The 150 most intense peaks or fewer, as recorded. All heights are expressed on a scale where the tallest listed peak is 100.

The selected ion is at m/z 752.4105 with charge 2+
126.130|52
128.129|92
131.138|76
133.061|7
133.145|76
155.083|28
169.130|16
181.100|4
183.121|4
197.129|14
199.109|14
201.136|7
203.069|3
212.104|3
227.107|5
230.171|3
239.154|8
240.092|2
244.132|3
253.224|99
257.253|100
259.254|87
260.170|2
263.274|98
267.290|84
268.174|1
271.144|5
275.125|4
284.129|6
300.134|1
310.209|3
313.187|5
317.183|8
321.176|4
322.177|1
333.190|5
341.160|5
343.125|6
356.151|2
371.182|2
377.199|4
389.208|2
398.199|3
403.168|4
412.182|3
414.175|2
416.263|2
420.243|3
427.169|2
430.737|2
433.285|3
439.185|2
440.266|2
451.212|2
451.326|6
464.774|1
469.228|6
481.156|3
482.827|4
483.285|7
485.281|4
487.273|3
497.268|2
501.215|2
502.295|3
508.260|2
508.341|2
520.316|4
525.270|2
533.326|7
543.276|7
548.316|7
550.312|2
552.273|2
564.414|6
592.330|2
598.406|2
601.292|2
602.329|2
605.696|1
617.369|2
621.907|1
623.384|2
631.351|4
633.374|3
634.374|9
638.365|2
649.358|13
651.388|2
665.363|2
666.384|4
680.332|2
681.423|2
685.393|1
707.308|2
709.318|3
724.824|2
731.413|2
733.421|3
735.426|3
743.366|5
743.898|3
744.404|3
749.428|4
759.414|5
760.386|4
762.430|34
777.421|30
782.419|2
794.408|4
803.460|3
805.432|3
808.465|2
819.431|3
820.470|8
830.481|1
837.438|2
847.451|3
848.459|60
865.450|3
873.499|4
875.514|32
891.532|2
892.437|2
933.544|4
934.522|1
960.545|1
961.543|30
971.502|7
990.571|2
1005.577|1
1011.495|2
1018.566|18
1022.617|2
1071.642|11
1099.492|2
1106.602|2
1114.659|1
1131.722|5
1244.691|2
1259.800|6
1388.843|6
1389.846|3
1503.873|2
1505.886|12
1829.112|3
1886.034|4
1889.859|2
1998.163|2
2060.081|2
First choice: (tmtpro)-GWTQALGPEQL (confidence 99%)
Chemical formula: C62[13C]7H107N15[15N]2O20
Explained intensity: 33%
Measured neutral mass: 1502.806 Da
Residues the ladder does not order: G1-W2, P8-L11
Assigned peaks:
reporter	128.129
reporter	133.145
reporter	131.138
b5	848.459
reporter	126.130
b6	961.543
b4	777.421
b7	1018.566
b3	649.358
y5	543.276
b2	548.316
y4-NH3	469.228
b4-H2O	759.414
a2	520.316
a6	933.544
b3-H2O	631.351
a4	749.428
precursor-NH3²⁺+i	744.404
precursor-NH3²⁺	743.898
y5-H2O	525.270
a7	990.571

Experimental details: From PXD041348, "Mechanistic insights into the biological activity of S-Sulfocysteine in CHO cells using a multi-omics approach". Sampled organism(s): Cricetulus griseus. Conditions of this sample: run type: fraction series; strain: CHO-K1 GS; material: cells; extract: tryptic peptides, high pH reversed-phase fraction; fraction: fraction 3. The protein sample was treated with trypsin for digestion. Measured on timsTOF Pro.